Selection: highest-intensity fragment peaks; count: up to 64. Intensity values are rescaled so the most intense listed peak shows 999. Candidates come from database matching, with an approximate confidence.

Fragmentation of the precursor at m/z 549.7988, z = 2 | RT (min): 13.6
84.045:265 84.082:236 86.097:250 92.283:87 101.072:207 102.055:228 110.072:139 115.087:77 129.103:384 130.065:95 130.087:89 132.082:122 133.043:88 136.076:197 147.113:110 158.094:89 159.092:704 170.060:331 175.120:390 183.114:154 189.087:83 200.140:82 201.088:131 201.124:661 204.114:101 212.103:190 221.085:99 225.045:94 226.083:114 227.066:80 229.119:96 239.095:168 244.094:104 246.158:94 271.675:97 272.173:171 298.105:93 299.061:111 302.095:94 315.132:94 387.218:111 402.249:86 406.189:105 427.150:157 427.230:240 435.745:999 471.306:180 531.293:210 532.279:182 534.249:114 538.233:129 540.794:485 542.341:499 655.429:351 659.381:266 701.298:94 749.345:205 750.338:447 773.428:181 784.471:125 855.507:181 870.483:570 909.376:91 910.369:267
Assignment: QDAEIAAKPR
Assignment confidence: high, 99%
Lower-ranked matches: none found
Calculated mass: 1097.5829 Da | Error: +0.1 ppm | Matched intensity: 33% | Bond coverage: 7 of 9 | Observed mass: 1097.583 Da
Fragment ions:
84.045 265 Imm-E-H2O
84.082 236 Imm-K-NH3
86.097 250 Imm-L/I
92.283 87 none
101.072 207 a1
102.055 228 Imm-E
110.072 139 none
115.087 77 none
129.103 384 none
130.065 95 none
130.087 89 none
132.082 122 none
133.043 88 none
136.076 197 none
147.113 110 none
158.094 89 y1-NH3
159.092 704 none
170.060 331 none
175.120 390 y1
183.114 154 none
189.087 83 none
200.140 82 none
201.088 131 none
201.124 661 none
204.114 101 none
212.103 190 none
221.085 99 none
225.045 94 none
226.083 114 b2-H2O
227.066 80 b2-NH3
229.119 96 none
239.095 168 none
244.094 104 b2
246.158 94 none
271.675 97 y5++
272.173 171 y2
298.105 93 b3-NH3
299.061 111 none
302.095 94 none
315.132 94 b3
387.218 111 none
402.249 86 none
406.189 105 none
427.150 157 b4-NH3
427.230 240 none
435.745 999 none
471.306 180 y4
531.293 210 none
532.279 182 none
534.249 114 none
538.233 129 none
540.794 485 p-H2O++
542.341 499 y5
655.429 351 y6
659.381 266 none
701.298 94 none
749.345 205 none
750.338 447 none
773.428 181 none
784.471 125 y7
855.507 181 y8
870.483 570 none
909.376 91 none
910.369 267 none

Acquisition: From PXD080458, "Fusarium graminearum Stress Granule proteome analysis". The sample under study is from Fusarium graminearum. The digestion used trypsin. MS used: Q Exactive.